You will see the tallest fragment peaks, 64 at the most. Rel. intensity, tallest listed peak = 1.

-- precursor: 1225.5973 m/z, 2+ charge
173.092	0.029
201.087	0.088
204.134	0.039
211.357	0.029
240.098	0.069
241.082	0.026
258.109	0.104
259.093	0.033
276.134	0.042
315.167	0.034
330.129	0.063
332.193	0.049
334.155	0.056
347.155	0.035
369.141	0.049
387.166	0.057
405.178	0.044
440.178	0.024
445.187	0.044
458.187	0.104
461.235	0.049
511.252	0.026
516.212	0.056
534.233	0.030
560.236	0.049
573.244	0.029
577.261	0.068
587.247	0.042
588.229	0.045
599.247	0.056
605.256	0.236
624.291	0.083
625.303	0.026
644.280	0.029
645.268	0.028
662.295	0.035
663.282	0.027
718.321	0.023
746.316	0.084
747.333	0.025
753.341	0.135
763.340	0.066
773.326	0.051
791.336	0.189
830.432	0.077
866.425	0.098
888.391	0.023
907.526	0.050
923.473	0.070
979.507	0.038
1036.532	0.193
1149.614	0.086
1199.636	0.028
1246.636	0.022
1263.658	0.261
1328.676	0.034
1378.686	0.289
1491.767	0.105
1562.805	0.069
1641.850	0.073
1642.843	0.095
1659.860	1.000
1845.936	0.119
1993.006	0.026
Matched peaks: y15 at 1659.860, y12 at 1378.686, y11 at 1263.658, b5 at 605.256, y9 at 1036.532, b6 at 791.336, y6 at 753.341, y16 at 1845.936, y13 at 1491.767, internal EQ at 258.109, b4 at 458.187, y7 at 866.425, y15-17 at 1642.843, b2 at 201.087, y10 at 1149.614, y15^2 at 830.432, y15-18 at 1641.850, y16^2 at 923.473, internal EQ-18 at 240.098, y14 at 1562.805, a5 at 577.261, a6 at 763.340, b3 at 330.129, internal EQF-18 at 387.166, internal FW at 334.155, b6-18 at 773.326, y3 at 332.193, y4 at 461.235, b5-17 at 588.229, internal EQF at 405.178, internal QF at 276.134, b5-18 at 587.247, y2 at 204.134, y8 at 979.507, y3-17 at 315.167, internal EE at 259.093, a2 at 173.092, internal PALN[+0.9840]N at 511.252, internal EE-18 at 241.082, y17 at 1993.006, b4-18 at 440.178, b7 at 888.391, y11-17 at 1246.636
Suggested sequence: AEEQFWPALN[+0.9840]NIGLIEYEQGK, probability 0.98
Modifications: deamidation on N10
Theoretical neutral mass: 2449.1802 Da
Share of listed intensity explained: 84%
Backbone bonds with an ion: 17 of 20
Source protein: Sll0837 protein (sll0837, P73762)
Residues: 180-200
Protein's organism: Synechocystis sp.
Measured neutral mass: 2449.180 Da

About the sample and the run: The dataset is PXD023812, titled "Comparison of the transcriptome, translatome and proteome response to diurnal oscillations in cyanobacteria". Organism of origin: Synechocystis sp. PCC 6803 substr. GT-I. Sample details: strain: PCC 6803 substrain GT-I; material: cells; medium: BG-11; setting: turbidostat photobioreactor, artificial day-night light regime, 7% CO2. Digested with trypsin. Tandem mass spectra were obtained on Q Exactive HF by means of HCD fragmentation.